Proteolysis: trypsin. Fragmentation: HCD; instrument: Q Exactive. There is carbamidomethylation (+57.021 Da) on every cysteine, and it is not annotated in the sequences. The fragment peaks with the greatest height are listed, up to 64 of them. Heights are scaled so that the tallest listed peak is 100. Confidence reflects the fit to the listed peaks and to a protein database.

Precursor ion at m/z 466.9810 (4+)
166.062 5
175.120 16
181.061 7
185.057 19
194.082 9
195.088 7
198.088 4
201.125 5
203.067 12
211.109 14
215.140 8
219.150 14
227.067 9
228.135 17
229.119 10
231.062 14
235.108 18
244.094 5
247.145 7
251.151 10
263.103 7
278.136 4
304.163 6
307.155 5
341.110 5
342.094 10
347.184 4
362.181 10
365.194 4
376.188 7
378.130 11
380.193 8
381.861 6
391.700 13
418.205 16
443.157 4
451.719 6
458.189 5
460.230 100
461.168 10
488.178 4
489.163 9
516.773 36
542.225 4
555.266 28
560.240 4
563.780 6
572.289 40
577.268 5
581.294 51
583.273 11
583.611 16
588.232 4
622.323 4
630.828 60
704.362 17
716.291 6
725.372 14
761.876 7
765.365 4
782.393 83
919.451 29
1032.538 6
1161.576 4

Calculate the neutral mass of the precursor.
The calculation (m/z − 1.00728) × 4 returns 1863.895 Da.

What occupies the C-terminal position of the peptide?
It is arginine (R).

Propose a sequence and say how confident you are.
VQDDFVEIHGK[+42.0106]HNER [probable]

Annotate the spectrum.
175.120 y1; 195.088 int HG; 201.125 int VE-CO; 203.067 int DD-CO; 211.109 b2-NH3; 219.150 int FV-CO; 228.135 b2; 229.119 int VE; 231.062 int DD; 235.108 int DF-CO; 244.094 int QD; 247.145 int FV; 251.151 int IH; 263.103 int DF; 278.136 y4^2+; 304.163 y2; 307.155 y7^3+; 362.181 int EIH-H2O; 365.194 int HGK[+42.0106]; 376.188 int FVE; 378.130 int DDF; 380.193 int EIH; 391.700 y6^2+; 418.205 y3; 451.719 y7-NH3^2+; 458.189 b4; 460.230 y7^2+; 516.773 y8^2+; 555.266 y4; 572.289 y9-H2O^2+; 581.294 y9^2+; 588.232 b5-NH3; 630.828 y10^2+; 704.362 y11^2+; 725.372 y5; 761.876 y12^2+; 765.365 y6-NH3; 782.393 y6; 919.451 y7; 1032.538 y8; 1161.576 y9

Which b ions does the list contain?
b2 and b4.

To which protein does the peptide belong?
Alpha-crystallin A chain (CRYAA, P02489), residues 89 to 103.

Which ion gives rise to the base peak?
The peak at m/z 460.230 is y7^2+: the last 7 residues (HGKHNER), charge 2+.

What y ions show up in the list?
y1, y2, y3, y4, y5, y6, y7, y8, y9, y10, y11 and y12.